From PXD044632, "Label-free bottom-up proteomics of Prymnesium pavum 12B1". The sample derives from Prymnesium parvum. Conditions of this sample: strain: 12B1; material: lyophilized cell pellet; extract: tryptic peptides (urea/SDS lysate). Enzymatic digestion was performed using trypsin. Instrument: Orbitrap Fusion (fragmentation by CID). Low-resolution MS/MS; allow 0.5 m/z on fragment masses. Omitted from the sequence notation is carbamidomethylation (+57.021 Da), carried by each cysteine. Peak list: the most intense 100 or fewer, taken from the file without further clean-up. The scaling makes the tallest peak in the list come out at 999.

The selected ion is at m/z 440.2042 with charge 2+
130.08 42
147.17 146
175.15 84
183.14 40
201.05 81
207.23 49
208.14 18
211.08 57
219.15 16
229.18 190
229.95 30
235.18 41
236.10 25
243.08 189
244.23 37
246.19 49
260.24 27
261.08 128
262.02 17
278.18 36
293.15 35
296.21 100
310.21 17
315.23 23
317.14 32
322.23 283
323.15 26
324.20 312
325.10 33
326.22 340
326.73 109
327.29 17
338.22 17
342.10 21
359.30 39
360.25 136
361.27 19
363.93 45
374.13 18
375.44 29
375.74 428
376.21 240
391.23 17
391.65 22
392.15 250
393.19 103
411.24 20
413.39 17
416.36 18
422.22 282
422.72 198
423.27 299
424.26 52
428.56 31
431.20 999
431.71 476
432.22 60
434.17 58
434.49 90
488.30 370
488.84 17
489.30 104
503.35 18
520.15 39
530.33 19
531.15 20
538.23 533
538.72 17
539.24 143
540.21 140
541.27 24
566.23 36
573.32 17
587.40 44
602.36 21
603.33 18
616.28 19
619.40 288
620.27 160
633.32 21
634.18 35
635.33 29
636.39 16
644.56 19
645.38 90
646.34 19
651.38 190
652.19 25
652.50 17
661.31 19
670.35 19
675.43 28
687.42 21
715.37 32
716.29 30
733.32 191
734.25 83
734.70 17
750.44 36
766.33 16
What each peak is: 147.17 [y1], 246.19 [y2], 360.25 [y3], 488.30 [y4], 619.40 [y5], 750.44 [y6], 375.74 [y6++], 261.08 [b2], 392.15 [b3], 520.15 [b4], 634.18 [b5], 733.32 [b6], 229.18 [y2-NH3], 602.36 [y5-NH3], 243.08 [b2-H2O], 715.37 [b6-H2O], 431.20 [parent-H2O++], 361.27 [y3 isotope], 734.25 [b6 isotope]
Candidates, best first:
1. (+42.01)-SMMQNVK | 0.99
Modified residues: acetylation on the N-terminus | Elemental formula: C35H62N10O12S2 | Mass error: -5.9 ppm | Explained intensity: 38% | Cleavages seen: 6 of 6 | Source protein: Uncharacterized protein (AB1Y20_012875, A0AB34ILZ6) | Organism: Prymnesium parvum | Order taken from the database: none